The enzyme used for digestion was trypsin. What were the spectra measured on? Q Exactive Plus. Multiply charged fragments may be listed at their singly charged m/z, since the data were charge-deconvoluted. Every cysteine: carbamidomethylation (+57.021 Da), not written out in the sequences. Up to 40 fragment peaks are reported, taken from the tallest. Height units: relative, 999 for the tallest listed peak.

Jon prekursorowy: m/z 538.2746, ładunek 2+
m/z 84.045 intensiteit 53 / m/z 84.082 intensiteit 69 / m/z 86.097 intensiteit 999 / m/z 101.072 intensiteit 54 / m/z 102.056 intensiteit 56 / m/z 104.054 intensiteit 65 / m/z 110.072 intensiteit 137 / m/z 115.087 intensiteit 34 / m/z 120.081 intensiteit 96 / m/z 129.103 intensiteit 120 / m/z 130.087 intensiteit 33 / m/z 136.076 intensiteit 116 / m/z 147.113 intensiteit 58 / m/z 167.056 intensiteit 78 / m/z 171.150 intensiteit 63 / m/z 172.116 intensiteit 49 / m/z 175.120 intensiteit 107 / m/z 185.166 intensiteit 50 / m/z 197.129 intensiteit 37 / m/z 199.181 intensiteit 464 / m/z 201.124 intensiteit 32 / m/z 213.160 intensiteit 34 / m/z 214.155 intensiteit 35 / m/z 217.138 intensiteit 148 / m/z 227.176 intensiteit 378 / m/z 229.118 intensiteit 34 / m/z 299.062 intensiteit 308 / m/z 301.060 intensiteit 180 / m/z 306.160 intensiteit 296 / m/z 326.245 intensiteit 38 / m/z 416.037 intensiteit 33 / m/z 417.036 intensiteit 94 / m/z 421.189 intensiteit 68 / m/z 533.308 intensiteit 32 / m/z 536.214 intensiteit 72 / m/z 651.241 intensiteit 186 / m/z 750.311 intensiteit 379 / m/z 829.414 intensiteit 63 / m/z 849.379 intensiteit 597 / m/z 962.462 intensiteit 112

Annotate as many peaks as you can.
Imm-L/I (86.10); Imm-M (104.05); y1 (175.12); internal-LV-CO (185.17); a2 (199.18); internal-LV (213.16); b2 (227.18); y2 (306.16); b3 (326.25); y3 (421.19); y4 (536.21); y5 (651.24); y6 (750.31); y7 (849.38); y8 (962.46)

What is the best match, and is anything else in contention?
ILVVDDDMR, near certain

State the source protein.
DNA-binding dual transcriptional regulator OmpR (ompR, A0A7H8UC76), residues 7 to 15 (not unique: other genes encoding it, 1).